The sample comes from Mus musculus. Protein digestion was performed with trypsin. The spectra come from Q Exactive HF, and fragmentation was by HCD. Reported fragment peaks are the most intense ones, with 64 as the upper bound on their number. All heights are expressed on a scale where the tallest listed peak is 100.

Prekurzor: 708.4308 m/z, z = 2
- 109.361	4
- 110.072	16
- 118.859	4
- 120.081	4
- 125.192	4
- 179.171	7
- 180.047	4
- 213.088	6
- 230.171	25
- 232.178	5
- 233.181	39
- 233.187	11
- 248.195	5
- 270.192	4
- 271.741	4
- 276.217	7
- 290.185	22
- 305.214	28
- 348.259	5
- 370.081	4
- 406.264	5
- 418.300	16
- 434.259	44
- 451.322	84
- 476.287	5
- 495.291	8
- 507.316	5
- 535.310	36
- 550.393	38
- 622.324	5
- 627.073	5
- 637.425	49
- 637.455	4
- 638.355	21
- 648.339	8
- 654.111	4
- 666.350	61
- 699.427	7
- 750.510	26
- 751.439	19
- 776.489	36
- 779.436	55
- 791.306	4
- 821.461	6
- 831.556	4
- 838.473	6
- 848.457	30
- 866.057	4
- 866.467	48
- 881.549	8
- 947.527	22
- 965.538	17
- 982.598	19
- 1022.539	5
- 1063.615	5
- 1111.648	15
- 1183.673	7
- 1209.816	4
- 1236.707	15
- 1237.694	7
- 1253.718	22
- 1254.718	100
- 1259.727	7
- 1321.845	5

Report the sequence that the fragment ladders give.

The 2+ precursor at m/z 708.4308 corresponds to a neutral mass of 1414.847 Da.

The y series is read from the C-terminus and starts from water plus a proton (19.018):
y1 451.322: +432.304 = K(+304.21)
y2 550.393: +99.071 = V
y3 637.425: +87.032 = S
y4 750.510: +113.085 = L/I
y5 881.549: +131.039 = M
y6 982.598: +101.049 = T
MH+ - last y ion: 433.26 = E with the terminal +304.21

The b series is read from the N-terminus and starts from a proton (1.007):
b1 434.259: +433.252 = E with the terminal +304.21
b2 535.310: +101.051 = T
b3 666.350: +131.040 = M
b4 779.436: +113.086 = L/I
b5 866.467: +87.031 = S
b6 965.538: +99.071 = V
Gap between the last b ion and the whole peptide (MH+, less water): 432.31 = K(+304.21)

The matched peptide reads [TMTpro]-ETMLSVK[TMTpro] and has a calculated mass of 1414.835 Da. The mass differences alone cannot distinguish L from I.

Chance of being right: 99%
Fragment matches:
451.322 → y1
666.350 → b3
779.436 → b4
637.425 → y3
866.467 → b5
434.259 → b1
550.393 → y2
535.310 → b2
848.457 → b5-H2O
305.214 → tag ion
750.510 → y4
947.527 → b6-H2O
638.355 → a3
751.439 → a4
982.598 → y6
965.538 → b6
881.549 → y5
648.339 → b3-H2O
699.427 → parent-H2O²⁺
838.473 → a5
406.264 → a1
507.316 → a2